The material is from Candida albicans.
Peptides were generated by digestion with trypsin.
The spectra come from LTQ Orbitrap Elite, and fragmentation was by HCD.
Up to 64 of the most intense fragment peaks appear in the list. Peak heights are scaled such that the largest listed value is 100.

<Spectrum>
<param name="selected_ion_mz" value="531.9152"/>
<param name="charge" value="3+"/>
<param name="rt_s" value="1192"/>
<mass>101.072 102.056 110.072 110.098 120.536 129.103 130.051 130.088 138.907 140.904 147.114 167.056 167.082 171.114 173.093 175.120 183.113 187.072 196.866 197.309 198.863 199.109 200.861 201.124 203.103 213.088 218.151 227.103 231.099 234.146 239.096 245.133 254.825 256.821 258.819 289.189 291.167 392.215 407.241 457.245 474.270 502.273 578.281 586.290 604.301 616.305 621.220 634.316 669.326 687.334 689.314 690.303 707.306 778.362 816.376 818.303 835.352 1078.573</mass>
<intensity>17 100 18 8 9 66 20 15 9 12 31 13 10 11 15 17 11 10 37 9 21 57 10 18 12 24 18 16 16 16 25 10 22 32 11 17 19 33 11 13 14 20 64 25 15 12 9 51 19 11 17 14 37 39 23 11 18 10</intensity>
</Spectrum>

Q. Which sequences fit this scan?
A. {"KQEAETEAEGETGSK": "confident"}

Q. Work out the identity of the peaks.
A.
147.114 → y1 +K
234.146 → y2 +S
291.167 → y3 +G
392.215 → y4 +T
578.281 → y6 +GE
778.362 → y8 +AE
457.245 → b4
586.290 → b5 +E
687.334 → b6 +T
816.376 → b7 +E
129.103 → y1-H2O
130.088 → y1-NH3
689.314 → y7-H2O
690.303 → y7-NH3
669.326 → b6-H2O
101.072 → Q immonium
102.056 → E immonium